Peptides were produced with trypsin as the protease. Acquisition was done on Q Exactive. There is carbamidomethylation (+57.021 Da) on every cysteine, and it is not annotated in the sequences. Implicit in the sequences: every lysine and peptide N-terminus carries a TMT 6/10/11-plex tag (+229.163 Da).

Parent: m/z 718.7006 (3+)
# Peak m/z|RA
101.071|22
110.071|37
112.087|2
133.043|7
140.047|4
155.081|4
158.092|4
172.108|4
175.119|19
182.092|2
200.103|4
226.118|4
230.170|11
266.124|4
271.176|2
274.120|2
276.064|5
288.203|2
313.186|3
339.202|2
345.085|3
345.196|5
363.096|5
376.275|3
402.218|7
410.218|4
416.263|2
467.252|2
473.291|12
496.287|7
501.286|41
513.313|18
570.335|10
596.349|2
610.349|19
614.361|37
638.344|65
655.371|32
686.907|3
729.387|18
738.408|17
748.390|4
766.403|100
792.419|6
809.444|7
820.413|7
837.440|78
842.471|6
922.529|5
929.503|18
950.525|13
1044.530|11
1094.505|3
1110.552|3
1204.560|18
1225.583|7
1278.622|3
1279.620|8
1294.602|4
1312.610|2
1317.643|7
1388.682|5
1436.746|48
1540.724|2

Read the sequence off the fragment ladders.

Precursor record: m/z 718.7006 | charge 3+ | neutral mass 2153.080 Da.

In the y series, reading runs from the C-terminus and begins at water plus a proton (19.018):
y1 175.119: +156.101 = R
y2 288.203: +113.084 = L/I
y(n) 416.263: +128.060 = a gap, perhaps Q, or A + G
y(n) 513.313: +97.050 = P
y(n) 614.361: +101.048 = T
y(n) 729.387: +115.026 = D
y(n) 842.471: +113.084 = L/I
y(n) 929.503: +87.032 = S
y(n) 1044.530: +115.027 = D
y(n) 1204.560: +160.030 = C(+57.02)
y(n) 1317.643: +113.083 = L/I
y(n) 1388.682: +71.039 = A
MH+ - last y ion: 765.41 = an open gap

b series read N-terminus first; origin at a proton (1.007):
b1 345.196: +344.189 = D with the terminal +229.16
b2 402.218: +57.022 = G
b3 501.286: +99.068 = V
b4 638.344: +137.058 = H
b5 766.403: +128.059 = Q
b6 837.440: +71.037 = A
b7 950.525: +113.085 = L/I
b8 1110.552: +160.027 = C(+57.02)
b9 1225.583: +115.031 = D
b10 1312.610: +87.027 = S
b12 1540.724: +228.114 = a gap, perhaps D + L/I, or E + V

That gives DGVHQALCDSLDTP<gap 128.060>LR; these steps do not settle the rest. Read L as L or I.

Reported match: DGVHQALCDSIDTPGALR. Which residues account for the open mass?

GA accounts for the 128.060 gap (calc. 128.059).
Peptide mass: 2153.074 Da (calculated).

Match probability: 99%
Matched peaks: 101.071 [imm Q] | 110.071 [imm H] | 112.087 [imm R-NH3] | 133.043 [imm C(cam)] | 155.081 [PG internal] | 158.092 [y1-NH3+] | 172.108 [QA-CO internal] | 175.119 [y1+] | 200.103 [QA internal] | 226.118 [PGA internal] | 230.170 [cleaved tag] | 266.124 [HQ internal] | 271.176 [y2-NH3+] | 274.120 [LC internal] | 276.064 [CD internal] | 288.203 [y2+] | 313.186 [QAL internal] | 339.202 [PGAL internal] | 345.085 [CDS-H2O internal] | 345.196 [b1+] | 363.096 [CDS internal] | 402.218 [b2+] | 410.218 [b6-H2O++] | 416.263 [y4+] | 467.252 [b7-NH3++] | 473.291 [a3+] | 496.287 [y5-NH3+] | 501.286 [b3+] | 513.313 [y5+] | 596.349 [y6-H2O+] | 610.349 [a4+] | 614.361 [y6+] | 638.344 [b4+] | 729.387 [y7+] | 738.408 [a5+] | 748.390 [b5-H2O+] | 766.403 [b5+] | 809.444 [a6+] | 820.413 [b6-NH3+] | 837.440 [b6+] | 842.471 [y8+] | 922.529 [a7+] | 929.503 [y9+] | 950.525 [b7+] | 1044.530 [y10+] | 1110.552 [b8+] | 1204.560 [y11+] | 1225.583 [b9+] | 1294.602 [b10-H2O+] | 1312.610 [b10+] | 1317.643 [y12+] | 1388.682 [y13+] | 1540.724 [b12+]